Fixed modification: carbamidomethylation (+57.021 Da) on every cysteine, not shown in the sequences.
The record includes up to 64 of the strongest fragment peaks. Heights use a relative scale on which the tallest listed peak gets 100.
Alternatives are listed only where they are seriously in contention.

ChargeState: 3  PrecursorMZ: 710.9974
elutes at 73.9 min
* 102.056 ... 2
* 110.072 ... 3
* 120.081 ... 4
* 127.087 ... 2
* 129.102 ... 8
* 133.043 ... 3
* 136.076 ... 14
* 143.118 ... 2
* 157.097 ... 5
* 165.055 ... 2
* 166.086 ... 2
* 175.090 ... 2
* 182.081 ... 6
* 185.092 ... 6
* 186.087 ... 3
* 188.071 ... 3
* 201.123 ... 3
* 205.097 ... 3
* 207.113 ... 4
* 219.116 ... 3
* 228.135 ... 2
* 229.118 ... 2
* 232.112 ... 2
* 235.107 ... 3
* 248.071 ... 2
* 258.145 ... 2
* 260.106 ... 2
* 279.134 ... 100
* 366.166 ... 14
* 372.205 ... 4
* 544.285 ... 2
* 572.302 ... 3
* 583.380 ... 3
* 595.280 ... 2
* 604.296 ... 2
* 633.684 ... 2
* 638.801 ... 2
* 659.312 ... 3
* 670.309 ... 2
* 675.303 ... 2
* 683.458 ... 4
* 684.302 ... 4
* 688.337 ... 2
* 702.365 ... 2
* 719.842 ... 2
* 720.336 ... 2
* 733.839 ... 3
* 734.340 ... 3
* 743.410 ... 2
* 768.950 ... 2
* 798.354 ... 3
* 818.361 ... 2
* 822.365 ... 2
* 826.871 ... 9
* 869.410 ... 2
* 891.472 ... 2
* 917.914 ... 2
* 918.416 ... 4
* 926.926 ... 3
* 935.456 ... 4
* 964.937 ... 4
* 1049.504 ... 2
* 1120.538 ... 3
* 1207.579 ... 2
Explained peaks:
mz,ion
102.056,immonium E
133.043,immonium C(cam)
136.076,immonium Y
157.097,int SP-CO
182.081,y1
185.092,int SP
186.087,int NA
201.123,int LS
228.135,int IN
229.118,int VE
232.112,int CV-CO
248.071,int SC
258.145,int GLS
260.106,int CV
279.134,y2
366.166,y3
544.285,b5
595.280,b11-H2O²⁺
604.296,b11²⁺
659.312,b6
675.303,b12-H2O²⁺
684.302,b12²⁺
733.839,b13²⁺
734.340,b13²⁺ isotope
798.354,b14²⁺
818.361,b15-NH3²⁺
822.365,b7
826.871,b15²⁺
917.914,b17-H2O²⁺
918.416,b17-H2O²⁺ isotope
926.926,b17²⁺
935.456,b8
1049.504,b9
1120.538,b10
1207.579,b11
Sequences that fit:
- RSGKDDYINASCVEGLSPY - confident, 99%
Modifications: only the fixed ones; Molecular formula: C90H139N25O33S; Explained intensity: 74%; Backbone bonds with an ion: 14 of 18; Source protein: Tyrosine-protein phosphatase non-receptor type 23 (PTPN23, Q9H3S7); Order taken from the database: R1-D5

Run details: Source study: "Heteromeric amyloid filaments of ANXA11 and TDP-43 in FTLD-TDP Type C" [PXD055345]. The biological source of the sample is Homo sapiens. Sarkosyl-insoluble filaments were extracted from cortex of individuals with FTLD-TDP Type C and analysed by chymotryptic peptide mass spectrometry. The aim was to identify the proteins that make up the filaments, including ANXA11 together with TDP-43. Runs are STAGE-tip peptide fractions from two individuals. Digested with chymotrypsin. The mass spectrometer used was Q Exactive Plus, with HCD as the fragmentation method.